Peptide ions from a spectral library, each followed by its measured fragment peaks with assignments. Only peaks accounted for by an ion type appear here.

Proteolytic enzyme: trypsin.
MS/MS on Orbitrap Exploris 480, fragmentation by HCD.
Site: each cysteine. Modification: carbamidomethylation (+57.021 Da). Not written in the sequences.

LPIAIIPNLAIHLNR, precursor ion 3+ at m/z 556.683
524.305;1000 y9 2+ / 1047.598;881 y9 / 183.148;736 a2 / 211.143;513 b2 / 539.301;377 y4 / 282.181;294 int(PIA) / 298.212;291 int(IAI) / 185.128;288 int(IA) /
580.847;280 y10 2+ / 395.262;259 b4 / 723.422;206 y6 / 518.986;161 y14 3+ / 508.350;153 b5 / 212.103;151 int(PN) / 652.385;136 y5 / 402.245;136 y3 /
270.153;124 y4 2+ / 325.185;119 int(IPN) / 672.909;109 y12 2+ / 157.132;105 int(IA-CO)
How sure: 99%